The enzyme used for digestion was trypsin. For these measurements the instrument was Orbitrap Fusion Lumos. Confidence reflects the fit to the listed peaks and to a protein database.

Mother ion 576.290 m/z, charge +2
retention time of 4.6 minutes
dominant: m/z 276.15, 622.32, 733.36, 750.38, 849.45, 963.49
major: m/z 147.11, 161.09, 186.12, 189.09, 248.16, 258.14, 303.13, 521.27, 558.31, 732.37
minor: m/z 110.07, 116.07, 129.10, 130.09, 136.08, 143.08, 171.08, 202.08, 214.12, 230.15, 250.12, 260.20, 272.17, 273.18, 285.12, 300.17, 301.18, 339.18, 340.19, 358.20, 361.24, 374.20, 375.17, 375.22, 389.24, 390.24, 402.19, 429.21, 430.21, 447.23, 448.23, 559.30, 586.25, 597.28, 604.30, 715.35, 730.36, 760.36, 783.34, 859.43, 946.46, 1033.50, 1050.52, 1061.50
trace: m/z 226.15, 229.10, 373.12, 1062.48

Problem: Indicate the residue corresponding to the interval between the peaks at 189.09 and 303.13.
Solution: It works out to 114.04, which fits asparagine (N) (residue mass 114.04).

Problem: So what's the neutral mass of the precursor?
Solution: The neutral mass is 1150.565 Da, from (m/z − 1.00728) × 2.

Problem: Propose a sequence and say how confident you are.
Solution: TSNVQTC[+57.0215]LTK (confidence 99%)

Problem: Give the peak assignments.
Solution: 147.11: y(1), 248.16: y(2), 361.24: y(3), 521.27: y(4), 622.32: y(5), 750.38: y(6), 849.45: y(7), 963.49: y(8), 1050.52: y(9), 189.09: b(2), 303.13: b(3), 402.19: b(4), 129.10: y(1)-H2O, 130.09: y(1)-NH3, 230.15: y(2)-H2O, 732.37: y(6)-H2O, 733.36: y(6)-NH3, 946.46: y(8)-NH3, 1033.50: y(9)-NH3, 171.08: b(2)-H2O, 285.12: b(3)-H2O, 161.09: a(2), 374.20: a(4), 186.12: int NV-CO, 202.08: int SN, 214.12: int NV, 375.17: int TC[+57.0215]L